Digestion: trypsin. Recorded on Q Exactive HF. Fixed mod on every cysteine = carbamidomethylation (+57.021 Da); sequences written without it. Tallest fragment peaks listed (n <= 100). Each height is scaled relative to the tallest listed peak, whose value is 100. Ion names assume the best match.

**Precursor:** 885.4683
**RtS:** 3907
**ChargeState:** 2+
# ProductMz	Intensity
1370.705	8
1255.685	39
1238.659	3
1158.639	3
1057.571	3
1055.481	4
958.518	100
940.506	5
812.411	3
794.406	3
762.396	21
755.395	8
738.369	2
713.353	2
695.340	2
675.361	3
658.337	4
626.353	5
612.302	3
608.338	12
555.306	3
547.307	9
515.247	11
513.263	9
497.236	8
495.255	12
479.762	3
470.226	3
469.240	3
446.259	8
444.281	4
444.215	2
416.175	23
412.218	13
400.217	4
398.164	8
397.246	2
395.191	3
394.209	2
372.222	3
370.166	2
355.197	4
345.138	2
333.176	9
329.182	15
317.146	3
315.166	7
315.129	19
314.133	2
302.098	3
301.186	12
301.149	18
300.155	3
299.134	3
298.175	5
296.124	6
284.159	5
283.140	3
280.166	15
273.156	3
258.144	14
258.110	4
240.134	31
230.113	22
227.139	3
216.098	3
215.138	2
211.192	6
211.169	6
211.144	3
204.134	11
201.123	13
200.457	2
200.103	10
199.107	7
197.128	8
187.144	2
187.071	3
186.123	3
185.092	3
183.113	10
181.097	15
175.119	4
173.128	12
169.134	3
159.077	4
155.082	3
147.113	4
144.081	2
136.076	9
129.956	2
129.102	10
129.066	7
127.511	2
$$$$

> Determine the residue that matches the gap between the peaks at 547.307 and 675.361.
The residue mass of glutamine (Q) is 128.059, which matches the gap of 128.054.

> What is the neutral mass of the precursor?
Subtract 1.00728 from the m/z and multiply the result by 2: 1768.922 Da.

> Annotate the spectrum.
int(GA) at 129.07, y1-H2O at 129.10, y1 at 147.11, int(TG) at 159.08, int(VP-CO) at 169.13, a2 at 173.13, int(PT-H2O) at 181.10, b2-H2O at 183.11, y2-H2O at 186.12, int(AD) at 187.07, int(TI-CO) at 187.14, int(VP) at 197.13, int(PT) at 199.11, int(GAA) at 200.10, b2 at 201.12, y2 at 204.13, int(TI) at 215.14, int(SQ) at 216.10, int(QT) at 230.11, b3-H2O at 240.13, int(AAD) at 258.11, b3 at 258.14, int(PTV-H2O) at 280.17, int(PVS) at 284.16, int(DPT-H2O) at 296.12, int(PTV) at 298.18, int(SQT-H2O) at 299.13, int(IEG) at 300.16, int(TGAA) at 301.15, a4 at 301.19, int(DPT) at 314.13, int(GAAD) at 315.13, y3-H2O at 315.17, int(SQT) at 317.15, b4 at 329.18, y3 at 333.18, a5 at 372.22, int(TVPV) at 397.25, b5 at 400.22, int(PVSQ) at 412.22, y4 at 446.26, y9²⁺ at 479.76, b6-H2O at 497.24, int(PVSQT) at 513.26, b6 at 515.25, y5 at 547.31, b7 at 612.30, int(PVSQTI) at 626.35, y6-NH3 at 658.34, y6 at 675.36, b8-H2O at 695.34, b8 at 713.35, y7 at 762.40, b9-H2O at 794.41, b9 at 812.41, y9-H2O at 940.51, y9 at 958.52, y10 at 1057.57, y11 at 1158.64, y12-NH3 at 1238.66, y12 at 1255.69, y13 at 1370.71

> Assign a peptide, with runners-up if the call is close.
VTGAADPTVPVSQTIEGK, very strong, 99%